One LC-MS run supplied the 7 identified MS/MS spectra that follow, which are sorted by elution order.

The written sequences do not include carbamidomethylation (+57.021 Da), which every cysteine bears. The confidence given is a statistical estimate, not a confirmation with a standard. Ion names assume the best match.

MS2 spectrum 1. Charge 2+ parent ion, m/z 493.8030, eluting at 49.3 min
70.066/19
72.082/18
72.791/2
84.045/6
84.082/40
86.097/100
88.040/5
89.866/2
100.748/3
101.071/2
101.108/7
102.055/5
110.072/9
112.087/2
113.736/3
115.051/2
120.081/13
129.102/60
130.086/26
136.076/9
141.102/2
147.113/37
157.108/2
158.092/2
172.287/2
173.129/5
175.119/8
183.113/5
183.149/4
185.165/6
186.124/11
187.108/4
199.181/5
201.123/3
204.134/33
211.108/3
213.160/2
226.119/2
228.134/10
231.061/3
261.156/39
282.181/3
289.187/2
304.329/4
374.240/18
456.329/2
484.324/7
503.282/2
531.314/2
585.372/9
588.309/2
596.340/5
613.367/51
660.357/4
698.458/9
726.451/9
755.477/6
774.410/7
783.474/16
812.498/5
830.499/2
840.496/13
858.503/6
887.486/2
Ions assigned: E-H2O immonium 84.05 | K-NH3 immonium 84.08 | L/I immonium 86.10 | K immonium 101.11 | E immonium 102.06 | R-NH3 immonium 112.09 | int GG 115.05 | y1-H2O 129.10 | y1-NH3 130.09 | y1 147.11 | y2-H2O 186.12 | y2-NH3 187.11 | y2 204.13 | int LGG 228.13 | y3 261.16 | y4 374.24 | a4 456.33 | b4 484.32 | y5 503.28 | a5 585.37 | b5-NH3 596.34 | b5 613.37 | a6 698.46 | b6 726.45 | a7 755.48 | b7 783.47 | a8 812.50 | y8 830.50 | b8 840.50
Call: RLTLELGGK
Confidence in the match: very strong
Mass error: -0.6 ppm
Measured neutral mass: 985.591 Da

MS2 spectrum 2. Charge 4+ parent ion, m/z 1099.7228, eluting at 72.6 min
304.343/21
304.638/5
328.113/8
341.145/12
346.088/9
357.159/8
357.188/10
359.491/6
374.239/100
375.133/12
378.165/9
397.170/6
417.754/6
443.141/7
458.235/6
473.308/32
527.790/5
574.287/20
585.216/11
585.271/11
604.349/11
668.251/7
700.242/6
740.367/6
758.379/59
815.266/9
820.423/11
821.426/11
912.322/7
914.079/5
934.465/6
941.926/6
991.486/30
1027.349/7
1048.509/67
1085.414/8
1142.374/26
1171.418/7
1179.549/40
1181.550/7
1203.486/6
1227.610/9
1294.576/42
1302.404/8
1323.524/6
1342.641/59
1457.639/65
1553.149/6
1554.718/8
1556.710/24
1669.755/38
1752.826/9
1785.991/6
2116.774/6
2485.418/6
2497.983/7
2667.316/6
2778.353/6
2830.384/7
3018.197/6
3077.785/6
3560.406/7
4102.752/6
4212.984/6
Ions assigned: int DPD 328.11 | int PNE 341.15 | int DDD 346.09 | int CPV 357.16 | b3 357.19 | y3 374.24 | int CVD 375.13 | int VYD 378.17 | int DPDD 443.14 | b4 458.24 | y4 473.31 | int PVVYD 574.29 | int PNEED 585.22 | int PICVD 585.27 | y5 604.35 | int PDDPNE 668.25 | int PNEEDD 700.24 | b7-H2O 740.37 | b7 758.38 | y7 820.42 | y7 iso1 821.43 | y8 934.47 | y9 991.49 | y10 1048.51 | y11 1179.55 | b11 1227.61 | y12 1294.58 | b12 1342.64 | y13 1457.64 | b14 1554.72 | y14 1556.71 | b15 1669.76 | y16 1752.83
Call: RAETGKDPICVDPDDPNEEDDDCPVVYDMGGNSEMVLNK
Confidence in the match: very strong
Mass error: +1.4 ppm
Measured neutral mass: 4394.862 Da

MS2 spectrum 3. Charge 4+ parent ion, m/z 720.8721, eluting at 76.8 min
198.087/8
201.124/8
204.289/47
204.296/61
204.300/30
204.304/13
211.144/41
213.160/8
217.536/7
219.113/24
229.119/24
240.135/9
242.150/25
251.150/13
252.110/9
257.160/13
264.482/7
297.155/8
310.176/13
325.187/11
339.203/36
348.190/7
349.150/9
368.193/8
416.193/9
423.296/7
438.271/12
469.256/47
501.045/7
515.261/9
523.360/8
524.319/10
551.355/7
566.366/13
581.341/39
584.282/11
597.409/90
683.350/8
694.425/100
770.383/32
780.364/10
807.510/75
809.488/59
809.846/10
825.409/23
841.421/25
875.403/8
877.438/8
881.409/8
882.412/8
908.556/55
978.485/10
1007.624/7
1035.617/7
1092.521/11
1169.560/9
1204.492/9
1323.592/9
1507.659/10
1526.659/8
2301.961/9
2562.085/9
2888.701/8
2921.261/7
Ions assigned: b3-NH3 240.14 | int AGI 242.15 | b3 257.16 | int PVAG 325.19 | b8-NH3++ 339.20 | int PVAGI 438.27 | y3 469.26 | b6 524.32 | int PVAGII 551.36 | b7 581.34 | y4 584.28 | y5 683.35 | b8 694.43 | y6 770.38 | b9 807.51 | y15-NH3++ 809.85 | y7 841.42 | y8 978.49 | a11 1007.62 | b11 1035.62 | y9 1092.52 | y14 1507.66
Call: AGKPVAGIIVEPIQGEGGDNHASVDFFR
Confidence in the match: very strong
Mass error: +0.9 ppm
Measured neutral mass: 2879.459 Da

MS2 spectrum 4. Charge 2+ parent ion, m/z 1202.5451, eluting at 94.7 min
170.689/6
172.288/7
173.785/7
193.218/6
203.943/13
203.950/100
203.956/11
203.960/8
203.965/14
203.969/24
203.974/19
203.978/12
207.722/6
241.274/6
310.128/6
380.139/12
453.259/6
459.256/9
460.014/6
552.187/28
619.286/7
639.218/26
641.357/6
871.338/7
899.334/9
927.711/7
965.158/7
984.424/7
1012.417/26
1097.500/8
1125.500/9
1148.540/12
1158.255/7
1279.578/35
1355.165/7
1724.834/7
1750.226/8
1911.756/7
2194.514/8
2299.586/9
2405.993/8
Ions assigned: b3 380.14 | y5 459.26 | b5 552.19 | y6 619.29 | b6 639.22 | a8 871.34 | b8 899.33 | a9 984.42 | b9 1012.42 | a10 1097.50 | b10 1125.50 | y11 1148.54 | y12 1279.58
Call: [Gln->pyro-Glu]-QMHGDSPYLIMFGPDICGPGTK
Confidence in the match: strong
Mass error: +2.4 ppm
Measured neutral mass: 2403.076 Da

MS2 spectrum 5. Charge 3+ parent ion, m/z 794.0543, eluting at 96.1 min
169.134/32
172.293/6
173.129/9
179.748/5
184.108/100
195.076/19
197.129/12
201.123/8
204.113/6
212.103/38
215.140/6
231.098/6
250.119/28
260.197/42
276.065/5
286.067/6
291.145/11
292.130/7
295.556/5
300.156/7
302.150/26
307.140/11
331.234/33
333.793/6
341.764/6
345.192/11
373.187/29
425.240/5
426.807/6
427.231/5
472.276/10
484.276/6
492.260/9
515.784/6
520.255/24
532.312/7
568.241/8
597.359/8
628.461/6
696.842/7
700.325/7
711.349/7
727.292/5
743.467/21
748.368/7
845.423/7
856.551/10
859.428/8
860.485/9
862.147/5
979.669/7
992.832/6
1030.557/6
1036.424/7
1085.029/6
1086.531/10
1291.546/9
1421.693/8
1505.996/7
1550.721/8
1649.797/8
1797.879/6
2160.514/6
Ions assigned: a2 184.11 | b2-NH3 195.08 | b2 212.10 | y2 260.20 | b3-H2O 291.15 | b3-NH3 292.13 | int DAI 300.16 | int PGF 302.15 | y3 331.23 | int PGFA 373.19 | y9++ 515.78 | int PGFAF 520.26 | y12++ 711.35 | y9 1030.56 | y19++ 1085.03 | y12 1421.69 | y13 1550.72 | y14 1649.80
Call: NPPGFAFVEFEDLRDAEDAIK
Confidence in the match: strong
Mass error: +1.2 ppm
Measured neutral mass: 2379.141 Da

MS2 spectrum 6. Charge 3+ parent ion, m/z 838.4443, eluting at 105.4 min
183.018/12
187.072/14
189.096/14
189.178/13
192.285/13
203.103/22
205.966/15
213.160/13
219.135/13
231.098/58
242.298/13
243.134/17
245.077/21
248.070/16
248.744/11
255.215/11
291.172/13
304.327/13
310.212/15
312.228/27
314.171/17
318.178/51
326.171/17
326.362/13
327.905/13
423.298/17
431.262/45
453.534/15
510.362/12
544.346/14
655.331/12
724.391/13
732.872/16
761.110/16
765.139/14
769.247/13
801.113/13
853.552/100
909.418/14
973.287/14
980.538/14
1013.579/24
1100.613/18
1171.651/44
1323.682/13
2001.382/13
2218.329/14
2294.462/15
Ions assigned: int AD 187.07 | a2 203.10 | int VL 213.16 | b2 231.10 | int EL 243.13 | int DE 245.08 | int SC 248.07 | int PVL 310.21 | y3 318.18 | b3-H2O 326.17 | int PVLL 423.30 | y4 431.26 | y5 544.35 | b6-H2O 655.33 | y8 853.55 | y9 1013.58 | y10 1100.61 | y11 1171.65
Call: TELESLLADEQLASCPVLLLGNK
Confidence in the match: strong
Mass error: +0.6 ppm
Measured neutral mass: 2512.311 Da

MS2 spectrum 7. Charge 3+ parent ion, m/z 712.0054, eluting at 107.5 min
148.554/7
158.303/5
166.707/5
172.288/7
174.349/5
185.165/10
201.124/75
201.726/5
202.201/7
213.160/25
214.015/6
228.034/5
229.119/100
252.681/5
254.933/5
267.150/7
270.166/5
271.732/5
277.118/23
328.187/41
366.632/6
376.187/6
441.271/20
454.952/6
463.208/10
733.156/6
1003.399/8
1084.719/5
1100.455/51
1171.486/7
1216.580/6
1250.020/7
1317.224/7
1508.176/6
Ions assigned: int LV-CO 185.17 | a2 201.12 | int LV 213.16 | b2 229.12 | int EF 277.12 | b3 328.19 | int VEF 376.19 | b4 441.27 | y3 463.21 | y7 1003.40 | y8 1100.46 | y9 1171.49
Call: DLVLVEFFAPWCGHCQR
Confidence in the match: strong
Mass error: +0.9 ppm
Measured neutral mass: 2132.994 Da

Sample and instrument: The protein sample was treated with trypsin for digestion. The data come from Q Exactive.